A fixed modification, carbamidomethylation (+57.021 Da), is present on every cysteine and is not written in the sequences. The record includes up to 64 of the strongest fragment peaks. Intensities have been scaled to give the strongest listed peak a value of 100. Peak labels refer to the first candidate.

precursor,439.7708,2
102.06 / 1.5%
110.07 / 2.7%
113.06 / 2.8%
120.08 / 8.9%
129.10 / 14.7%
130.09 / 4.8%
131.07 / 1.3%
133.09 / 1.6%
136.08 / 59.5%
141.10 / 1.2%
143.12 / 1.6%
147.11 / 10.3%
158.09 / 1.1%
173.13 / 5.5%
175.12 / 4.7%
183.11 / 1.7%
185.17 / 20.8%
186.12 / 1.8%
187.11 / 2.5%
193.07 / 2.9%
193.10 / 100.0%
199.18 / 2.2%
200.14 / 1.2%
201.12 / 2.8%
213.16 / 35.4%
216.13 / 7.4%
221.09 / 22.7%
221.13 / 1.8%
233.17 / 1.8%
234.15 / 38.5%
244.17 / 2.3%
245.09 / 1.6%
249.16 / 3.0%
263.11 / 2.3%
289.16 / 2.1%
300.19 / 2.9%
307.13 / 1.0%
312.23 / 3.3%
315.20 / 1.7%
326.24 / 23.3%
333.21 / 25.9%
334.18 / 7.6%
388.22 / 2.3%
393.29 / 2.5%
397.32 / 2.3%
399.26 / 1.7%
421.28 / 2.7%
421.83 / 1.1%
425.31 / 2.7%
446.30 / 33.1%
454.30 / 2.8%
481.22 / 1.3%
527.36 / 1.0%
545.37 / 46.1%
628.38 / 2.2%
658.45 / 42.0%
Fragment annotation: [(147.11, "y1 +K"), (234.15, "y2 +S"), (333.21, "y3 +V"), (446.30, "y4 +L"), (545.37, "y5 +V"), (658.45, "y6 +I"), (221.09, "b2 +GY"), (334.18, "b3 +I"), (129.10, "y1-18"), (130.09, "y1-17"), (216.13, "y2-18"), (315.20, "y3-18"), (527.36, "y5-18"), (193.10, "a2"), (185.17, "internal IV-28"), (187.11, "internal VS"), (213.16, "internal IV"), (300.19, "internal LVS"), (312.23, "internal VLV"), (326.24, "internal IVL"), (399.26, "internal VLVS"), (425.31, "internal IVLV"), (136.08, "immonium Y")]
Hits: {"GYIVLVSK": 0.99}
Modified residues: none
Theoretical neutral mass: 877.5273 Da
Mass error: -0.3 ppm
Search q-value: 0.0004
Organism: Trypanosoma brucei
Measured neutral mass: 877.527 Da
Order not shown by the fragments: G1-Y2

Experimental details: Sampled organism(s): Trypanosoma brucei. The sample: material: cells; time: bloodstream form. The protease here was trypsin. The instrument in this experiment was Q Exactive. Peaks come from MaxQuant's processed lists, in which most multiply charged fragments are given as 1+.